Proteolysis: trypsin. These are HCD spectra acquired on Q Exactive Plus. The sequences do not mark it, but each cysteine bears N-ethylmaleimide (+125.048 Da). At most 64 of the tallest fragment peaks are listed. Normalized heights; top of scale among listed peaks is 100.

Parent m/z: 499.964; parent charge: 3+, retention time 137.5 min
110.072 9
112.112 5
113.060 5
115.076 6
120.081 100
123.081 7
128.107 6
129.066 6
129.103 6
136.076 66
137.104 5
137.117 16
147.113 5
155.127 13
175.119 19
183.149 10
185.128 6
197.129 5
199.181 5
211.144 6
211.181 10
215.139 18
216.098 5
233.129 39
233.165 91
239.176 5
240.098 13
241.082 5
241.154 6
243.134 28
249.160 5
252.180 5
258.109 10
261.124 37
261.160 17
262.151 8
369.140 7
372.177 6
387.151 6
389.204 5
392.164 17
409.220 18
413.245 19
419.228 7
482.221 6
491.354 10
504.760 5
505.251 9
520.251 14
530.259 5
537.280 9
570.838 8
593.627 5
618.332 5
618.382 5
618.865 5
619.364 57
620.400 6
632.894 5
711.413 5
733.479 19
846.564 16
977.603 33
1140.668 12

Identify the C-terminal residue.
K, that is, lysine.

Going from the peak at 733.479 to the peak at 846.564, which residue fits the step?
The spacing comes out at 113.085. That corresponds to leucine or isoleucine (L/I), residue mass 113.084.

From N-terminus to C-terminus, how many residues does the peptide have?
The peptide is 12 residues long.

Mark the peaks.
155.127 (y1 +K(+8.01)) | 491.354 (y4 +SLK(+8.01)) | 620.400 (y5 +E) | 733.479 (y6 +L) | 846.564 (y7 +I) | 977.603 (y8 +M) | 1140.668 (y9 +Y) | 570.838 (y9++) | 619.364 (y10++ +P) | 413.245 (y10+++) | 261.160 (b2 +FI) | 137.117 (y1-H2O) | 233.165 (a2) | 183.149 (int(IP-CO)) | 211.144 (int(IP)) | 215.139 (int(LE-CO)) | 233.129 (int(PY-CO)) | 243.134 (int(LE)) | 261.124 (int(PY)) | 392.164 (int(PYM)) | 505.251 (int(IPYM)) | 618.332 (int(PYMIL)) | 120.081 (Imm-F) | 136.076 (Imm-Y)

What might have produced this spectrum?
FIPYMILESLK(+8.01)K(+8.01)
Confidence in the match: 0.99
Next best: none close